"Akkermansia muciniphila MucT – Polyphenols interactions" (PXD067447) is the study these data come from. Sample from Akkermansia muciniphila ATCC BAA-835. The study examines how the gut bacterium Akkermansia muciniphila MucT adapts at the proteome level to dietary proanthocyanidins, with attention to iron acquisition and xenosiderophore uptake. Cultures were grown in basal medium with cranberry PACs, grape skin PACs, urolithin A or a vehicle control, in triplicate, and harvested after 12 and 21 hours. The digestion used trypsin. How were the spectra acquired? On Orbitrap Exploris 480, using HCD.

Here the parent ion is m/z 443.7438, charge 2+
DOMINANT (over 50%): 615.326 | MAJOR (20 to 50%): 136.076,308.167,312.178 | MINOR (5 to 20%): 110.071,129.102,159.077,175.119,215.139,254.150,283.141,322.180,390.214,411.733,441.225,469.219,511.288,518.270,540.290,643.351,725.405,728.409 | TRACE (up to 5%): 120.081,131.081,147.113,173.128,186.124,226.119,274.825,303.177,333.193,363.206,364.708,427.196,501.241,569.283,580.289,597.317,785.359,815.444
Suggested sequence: ASIPQGWK
Certainty: 99%
PTMs: none
Theoretical neutral mass: 885.4709 Da
Error: +2.5 ppm
Bonds covered: 7 of 7
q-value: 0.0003
Protein match: Tetratricopeptide TPR_2 repeat protein (Amuc_0025, B2UL83)
Protein positions: 640-647
Protein's organism: Akkermansia muciniphila
Neutral mass: 885.473 Da
Order taken from the database: none
Interpreted peaks: y(1)-H2O (129.102), a(2) (131.081), y(1) (147.113), b(2) (159.077), internal PQ (226.119), b(3)-H2O (254.150), internal PQG (283.141), y(5)++ (308.167), y(2) (333.193), y(6)++ (364.708), y(3) (390.214), internal PQGW (469.219), y(4)-NH3 (501.241), y(4) (518.270), y(5) (615.326), y(6) (728.409), y(7) (815.444)
Looks chimeric with: GLHFNTDYPGKLDHR [z=4] - y(1) (175.119), y(2) (312.178), y(4) (540.290), b(5) (569.283), y(6) (725.405), b(7) (785.359)